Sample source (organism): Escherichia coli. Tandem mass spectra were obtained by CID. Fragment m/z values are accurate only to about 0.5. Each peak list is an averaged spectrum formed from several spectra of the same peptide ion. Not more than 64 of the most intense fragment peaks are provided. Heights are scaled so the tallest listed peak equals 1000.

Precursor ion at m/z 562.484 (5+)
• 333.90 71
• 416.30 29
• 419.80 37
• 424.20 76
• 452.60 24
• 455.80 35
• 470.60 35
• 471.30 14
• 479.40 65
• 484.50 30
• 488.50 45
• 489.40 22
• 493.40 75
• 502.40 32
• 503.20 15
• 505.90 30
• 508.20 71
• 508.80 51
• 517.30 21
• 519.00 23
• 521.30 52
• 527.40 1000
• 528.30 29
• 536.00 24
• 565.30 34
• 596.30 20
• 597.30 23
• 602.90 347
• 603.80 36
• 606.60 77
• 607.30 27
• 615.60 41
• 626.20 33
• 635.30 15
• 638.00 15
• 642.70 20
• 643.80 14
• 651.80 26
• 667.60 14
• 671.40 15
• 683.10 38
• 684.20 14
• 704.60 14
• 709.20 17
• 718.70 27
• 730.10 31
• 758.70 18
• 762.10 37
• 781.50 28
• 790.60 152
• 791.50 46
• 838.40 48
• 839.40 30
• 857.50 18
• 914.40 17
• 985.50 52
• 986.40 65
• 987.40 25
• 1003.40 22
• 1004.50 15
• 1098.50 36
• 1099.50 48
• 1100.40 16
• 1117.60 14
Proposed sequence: ELSHFANGFLIGSALM(+15.99)AHDDLHAAVR - 99%
Modified residues: oxidation on M16; Calculated monoisotopic mass: 2807.3813 Da; Matched intensity: 52%; Organism: Escherichia coli; Residues whose order the peaks leave open: E1-F9, S13-H22, A23-R26
Ion assignments:
m/z 416.30: y4
m/z 527.40: y15³⁺
m/z 596.30: b5-H2O
m/z 602.90: y17³⁺
m/z 762.10: y14²⁺
m/z 790.60: y15²⁺
m/z 985.50: b9-H2O
m/z 986.40: b9-NH3
m/z 987.40: b9-NH3+i
m/z 1003.40: b9
m/z 1004.50: b9+i
m/z 1099.50: b10-NH3
m/z 1100.40: b10-NH3+i